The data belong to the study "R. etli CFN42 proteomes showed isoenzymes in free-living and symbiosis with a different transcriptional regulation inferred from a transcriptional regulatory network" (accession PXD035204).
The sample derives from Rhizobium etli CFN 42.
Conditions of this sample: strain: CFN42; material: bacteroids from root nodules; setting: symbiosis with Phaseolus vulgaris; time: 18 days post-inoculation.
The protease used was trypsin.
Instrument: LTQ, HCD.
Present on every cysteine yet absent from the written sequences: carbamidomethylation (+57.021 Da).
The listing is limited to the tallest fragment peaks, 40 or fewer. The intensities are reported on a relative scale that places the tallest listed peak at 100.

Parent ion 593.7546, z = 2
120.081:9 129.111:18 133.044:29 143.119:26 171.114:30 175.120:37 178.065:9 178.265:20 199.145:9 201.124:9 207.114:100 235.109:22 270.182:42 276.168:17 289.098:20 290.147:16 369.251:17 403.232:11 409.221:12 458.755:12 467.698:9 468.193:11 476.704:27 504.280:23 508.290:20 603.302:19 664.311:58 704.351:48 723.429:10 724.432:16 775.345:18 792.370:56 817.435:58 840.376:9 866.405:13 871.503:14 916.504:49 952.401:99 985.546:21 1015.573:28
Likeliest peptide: SFCQCTLDR (firm)
Monoisotopic mass: 1185.4907 Da
Backbone bonds with an ion: 7 of 8
Precursor neutral mass: 1185.495 Da
Annotation: {"y1": 175.120, "y2": 290.147, "y3": 403.232, "y4": 504.280, "y5": 664.311, "y6": 792.370, "y7": 952.401, "y7 2+": 476.704, "b2": 235.109, "y6-NH3": 775.345, "y7-H2O 2+": 467.698, "y7-NH3 2+": 468.193, "a2": 207.114, "internal CQ": 289.098, "Imm-F": 120.081, "Imm-C(cam)": 133.044}